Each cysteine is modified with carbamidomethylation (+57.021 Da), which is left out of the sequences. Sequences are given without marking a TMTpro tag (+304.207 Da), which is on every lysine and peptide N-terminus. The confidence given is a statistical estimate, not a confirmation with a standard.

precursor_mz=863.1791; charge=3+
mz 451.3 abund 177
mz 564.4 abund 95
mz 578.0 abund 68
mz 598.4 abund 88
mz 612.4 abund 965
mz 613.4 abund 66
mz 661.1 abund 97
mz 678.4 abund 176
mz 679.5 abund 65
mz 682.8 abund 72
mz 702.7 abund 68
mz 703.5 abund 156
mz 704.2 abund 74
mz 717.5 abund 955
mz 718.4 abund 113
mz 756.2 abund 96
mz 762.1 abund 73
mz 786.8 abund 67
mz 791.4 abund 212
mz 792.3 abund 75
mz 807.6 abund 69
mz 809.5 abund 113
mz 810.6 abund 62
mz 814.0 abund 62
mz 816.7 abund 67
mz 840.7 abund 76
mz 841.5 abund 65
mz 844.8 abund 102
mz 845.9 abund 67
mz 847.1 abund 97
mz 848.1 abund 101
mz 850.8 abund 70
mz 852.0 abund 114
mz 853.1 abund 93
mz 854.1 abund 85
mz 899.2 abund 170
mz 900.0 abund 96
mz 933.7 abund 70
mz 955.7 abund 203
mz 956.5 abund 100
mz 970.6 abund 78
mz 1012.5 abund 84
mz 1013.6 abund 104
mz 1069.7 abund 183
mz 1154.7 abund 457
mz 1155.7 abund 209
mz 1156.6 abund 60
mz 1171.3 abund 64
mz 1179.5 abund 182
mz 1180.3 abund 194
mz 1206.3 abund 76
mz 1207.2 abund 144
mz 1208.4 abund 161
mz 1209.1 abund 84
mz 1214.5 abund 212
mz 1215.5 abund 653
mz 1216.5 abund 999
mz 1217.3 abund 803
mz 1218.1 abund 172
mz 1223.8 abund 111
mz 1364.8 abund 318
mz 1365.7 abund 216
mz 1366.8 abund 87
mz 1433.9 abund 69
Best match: GSGTAIKPLPSYENLK 0.99
Formula: C99[13C]21H198N22[15N]6O33 | Theoretical neutral mass: 2586.5203 Da | Precursor mass error: -1.9 ppm | Explained intensity: 44% | Cleavages seen: 8 of 15 | Residues the ladder does not order: G1-I6, P8-L9, P10-S11
Explained peaks: 451.3 (y1), 564.4 (y2), 678.4 (y3), 807.6 (y4), 970.6 (y5), 1154.7 (y7), 578.0 (y7²⁺), 1364.8 (y9), 682.8 (y9²⁺), 899.2 (y10²⁺), 791.4 (b6), 1223.8 (b7), 612.4 (b7²⁺), 1433.9 (b9), 717.5 (b9²⁺), 809.5 (b11²⁺), 1012.5 (b14²⁺), 661.1 (b8²⁺ or y12³⁺), 955.7 (b13²⁺ or y11²⁺), 679.5 (y3 13C), 792.3 (b6 13C), 1155.7 (y7 13C), 1365.7 (y9 13C)

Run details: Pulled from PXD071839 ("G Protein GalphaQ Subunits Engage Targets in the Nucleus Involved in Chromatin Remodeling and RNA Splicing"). The biological material was derived from Homo sapiens. Conditions of this sample: strain: HEK293A; material: cells; extract: streptavidin pulldown of biotinylated proteins; multiplexed conditions: Galphaq(Q209L)-TurboID, Galphaq(wild type)-TurboID, TurboID-CaaX control. Digestion was done with trypsin. Instrument used: Orbitrap Fusion. Fragmentation used: CID. Low-resolution MS/MS; allow 0.5 m/z on fragment masses.